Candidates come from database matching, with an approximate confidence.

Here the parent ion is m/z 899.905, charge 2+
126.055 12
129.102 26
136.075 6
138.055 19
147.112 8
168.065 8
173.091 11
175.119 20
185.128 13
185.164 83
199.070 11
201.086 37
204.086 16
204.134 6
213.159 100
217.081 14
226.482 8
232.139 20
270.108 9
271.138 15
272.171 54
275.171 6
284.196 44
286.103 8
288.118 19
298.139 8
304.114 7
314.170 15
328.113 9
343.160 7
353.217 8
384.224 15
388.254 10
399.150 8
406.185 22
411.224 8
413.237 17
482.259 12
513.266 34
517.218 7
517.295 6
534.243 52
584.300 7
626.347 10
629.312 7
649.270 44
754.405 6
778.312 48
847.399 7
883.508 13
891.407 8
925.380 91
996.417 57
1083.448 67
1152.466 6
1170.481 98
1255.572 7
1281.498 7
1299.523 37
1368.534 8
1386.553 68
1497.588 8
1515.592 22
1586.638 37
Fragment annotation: int AE-CO 173.09, y1 175.12, int LA 185.13, a2 185.16, int ES-H2O 199.07, int AE 201.09, b2 213.16, int ES 217.08, y2 232.14, int AES-H2O 270.11, b3 284.20, int SES-H2O 286.10, int AES 288.12, int SES 304.11, int LAE 314.17, y3 406.19, b4 413.24, b5-H2O 482.26, y4-NH3 517.22, y4 534.24, b6 629.31, y5 649.27, y6 778.31, y7 925.38, y8 996.42, y9 1083.45, y10-H2O 1152.47, y10 1170.48, y11 1299.52, y12-H2O 1368.53, y12 1386.55, y13-H2O 1497.59, y13 1515.59, y14 1586.64
Suggested sequence: VLAESESSAFEDQC(+71.04)GR - high
Modified residues: propionamide on C14
Monoisotopic mass: 1797.7839 Da
Backbone bonds with an ion: 14 of 15
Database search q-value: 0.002
Precursor neutral mass: 1797.795 Da
Order taken from the database: V1-L2

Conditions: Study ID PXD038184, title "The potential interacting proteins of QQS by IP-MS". The sample comes from Arabidopsis thaliana. Sample conditions: material: anthers; time: flower stage 12-15; extract: immunoprecipitate. enzyme=trypsin. Data were collected with HCD fragmentation on LTQ.